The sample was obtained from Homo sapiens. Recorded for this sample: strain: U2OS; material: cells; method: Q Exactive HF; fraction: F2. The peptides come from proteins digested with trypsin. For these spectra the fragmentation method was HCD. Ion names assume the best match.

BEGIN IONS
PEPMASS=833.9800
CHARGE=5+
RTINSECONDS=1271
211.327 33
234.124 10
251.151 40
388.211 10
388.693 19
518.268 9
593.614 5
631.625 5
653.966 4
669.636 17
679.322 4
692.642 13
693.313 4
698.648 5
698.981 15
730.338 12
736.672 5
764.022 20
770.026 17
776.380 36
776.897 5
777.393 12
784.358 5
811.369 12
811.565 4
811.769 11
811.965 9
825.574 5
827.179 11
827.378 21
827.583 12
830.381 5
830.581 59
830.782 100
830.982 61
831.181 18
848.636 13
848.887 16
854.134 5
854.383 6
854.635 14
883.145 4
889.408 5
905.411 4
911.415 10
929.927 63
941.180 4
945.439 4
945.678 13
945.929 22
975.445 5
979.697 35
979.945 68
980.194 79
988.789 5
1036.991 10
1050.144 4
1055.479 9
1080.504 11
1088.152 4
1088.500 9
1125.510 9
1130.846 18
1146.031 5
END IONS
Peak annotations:
  251.15 b2
  388.21 b3
  388.69 y7++
  653.97 y18+++
  669.64 b16+++
  679.32 y6
  698.65 b17+++
  770.03 b19+++
  776.38 y7
  811.37 y35^5
  811.57 y35^5 isotope
  811.77 y35^5 2nd isotope
  811.97 y35^5 3rd isotope
  830.38 p-H2O^5
  830.58 p-NH3^5
  830.78 p-NH3^5 isotope
  830.98 p-NH3^5 2nd isotope
  831.18 p-NH3^5 3rd isotope
  889.41 b14++
  905.41 y8
  929.93 y17++
  945.44 b24+++
  1036.99 y19++
  1080.50 y20++
  1088.50 y10-H2O
  1130.85 b29+++
  1146.03 b19-NH3++
Proposed peptide: LHHHLDHNNTHHFHNDSITPSERGEPSNEPSTETNK
Est. probability: 0.90
Molecular formula: C174H257N59O62
Explained intensity: 52%
Bond coverage: 12 of 35
Species: Homo sapiens
Precursor neutral mass: 4164.864 Da